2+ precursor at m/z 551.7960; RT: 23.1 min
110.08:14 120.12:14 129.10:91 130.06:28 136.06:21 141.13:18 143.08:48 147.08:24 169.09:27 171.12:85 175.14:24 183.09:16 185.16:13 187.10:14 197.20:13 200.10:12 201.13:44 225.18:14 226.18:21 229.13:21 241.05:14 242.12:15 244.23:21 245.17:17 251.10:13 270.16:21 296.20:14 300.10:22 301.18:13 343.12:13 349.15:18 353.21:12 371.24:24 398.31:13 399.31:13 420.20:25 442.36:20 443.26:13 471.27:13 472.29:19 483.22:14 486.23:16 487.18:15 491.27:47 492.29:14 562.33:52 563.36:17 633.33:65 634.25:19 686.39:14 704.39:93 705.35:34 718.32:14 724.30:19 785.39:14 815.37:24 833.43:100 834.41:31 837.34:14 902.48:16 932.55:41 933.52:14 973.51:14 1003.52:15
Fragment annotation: 175.14 is y1; 349.15 is y3; 420.20 is y4; 491.27 is y5; 562.33 is y6; 633.33 is y7; 704.39 is y8; 833.43 is y9; 932.55 is y10; 1003.52 is y11; 171.12 is b2; 270.16 is b3; 399.31 is b4; 686.39 is y8-H2O; 815.37 is y9-H2O; 143.08 is a2; 242.12 is a3; 371.24 is a4; 442.36 is a5; 492.29 is y5 isotope; 563.36 is y6 isotope; 634.25 is y7 isotope; 705.35 is y8 isotope; 834.41 is y9 isotope; 933.52 is y10 isotope
Proposed sequence: VAVEAAAAASSR (almost certain, 99%)
Modified residues: none; Calculated mass: 1101.5778 Da; Intensity explained: 54%; Cleavages seen: 10 of 11; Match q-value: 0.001; Source protein: Midasin (CHLRE_03g161800v5, A0A2K3DWG3); Protein positions: 3862-3873; Stretches of unproven order: none

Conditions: Sample origin: Chlamydomonas reinhardtii. Experimental condition: material: cells; genotype: expressing Venus-3xFLAG-tagged chloroplast protein; treatment: anti-FLAG affinity purification; medium: TP medium, air bubbling, 150 umol photons m-2 s-1 light; extract: FLAG pull-down eluate, in-gel tryptic digest. enzyme=trypsin. Instrument used: Orbitrap Fusion Lumos. Fragment masses are of low resolution, good to about 0.5 m/z.